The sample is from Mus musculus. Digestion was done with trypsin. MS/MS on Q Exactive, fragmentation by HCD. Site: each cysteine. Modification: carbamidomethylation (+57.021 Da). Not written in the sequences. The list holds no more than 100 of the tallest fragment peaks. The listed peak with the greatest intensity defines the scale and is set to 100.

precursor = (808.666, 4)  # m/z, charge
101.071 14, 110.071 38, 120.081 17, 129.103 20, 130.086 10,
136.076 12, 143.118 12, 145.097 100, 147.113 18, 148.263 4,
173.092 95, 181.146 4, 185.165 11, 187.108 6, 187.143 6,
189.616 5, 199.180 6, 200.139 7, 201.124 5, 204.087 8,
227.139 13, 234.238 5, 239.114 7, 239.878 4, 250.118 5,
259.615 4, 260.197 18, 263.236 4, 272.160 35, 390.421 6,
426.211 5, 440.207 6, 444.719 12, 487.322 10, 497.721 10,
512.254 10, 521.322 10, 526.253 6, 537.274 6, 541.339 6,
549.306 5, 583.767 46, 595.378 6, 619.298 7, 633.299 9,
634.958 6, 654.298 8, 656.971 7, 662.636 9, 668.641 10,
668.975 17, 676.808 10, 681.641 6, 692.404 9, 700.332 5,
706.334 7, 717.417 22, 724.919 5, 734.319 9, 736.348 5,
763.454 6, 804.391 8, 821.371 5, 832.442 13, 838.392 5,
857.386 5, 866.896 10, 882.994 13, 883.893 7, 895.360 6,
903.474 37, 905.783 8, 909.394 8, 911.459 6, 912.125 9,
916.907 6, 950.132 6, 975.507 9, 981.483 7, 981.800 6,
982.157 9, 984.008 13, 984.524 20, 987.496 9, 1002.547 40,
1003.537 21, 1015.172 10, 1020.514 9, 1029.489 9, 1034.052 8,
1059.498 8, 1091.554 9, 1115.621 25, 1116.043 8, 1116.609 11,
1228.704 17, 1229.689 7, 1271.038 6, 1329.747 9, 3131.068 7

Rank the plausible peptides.
TAVIDHHNYDVSDLGQHTLIVADTENLLK - 99%

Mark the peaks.
101.07  Imm-Q
110.07  Imm-H
129.10  y(1)-H2O+
130.09  y(1)-NH3+
136.08  Imm-Y
145.10  a(2)+
147.11  y(1)+
173.09  b(2)+
187.11  internal VS
187.14  y(3)++
239.11  internal HT
260.20  y(2)+
272.16  b(3)+
444.72  b(8)++
487.32  y(4)+
526.25  b(9)++
549.31  y(10)-H2O++
583.77  b(10)++
633.30  b(11)++
634.96  b(17)+++
668.64  b(18)+++
668.98  b(18)+++ isotope
676.81  b(12)++
706.33  b(19)+++
717.42  y(6)+
724.92  y(13)-H2O++
734.32  b(13)++
804.39  precursor-NH3++++
832.44  y(7)+
882.99  y(16)++
903.47  y(8)+
911.46  y(24)+++
975.51  y(18)-NH3++
984.01  y(18)++
984.52  y(9)-H2O+
987.50  y(26)+++
1002.55  y(9)+
1020.51  y(27)+++
1115.62  y(10)+
1228.70  y(11)+
1329.75  y(12)+

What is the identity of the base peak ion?
m/z 145.097 represents a(2)+, namely the first 2 residues (TA), charge 1+, minus CO.

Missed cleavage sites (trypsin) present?
Missed cleavages: none.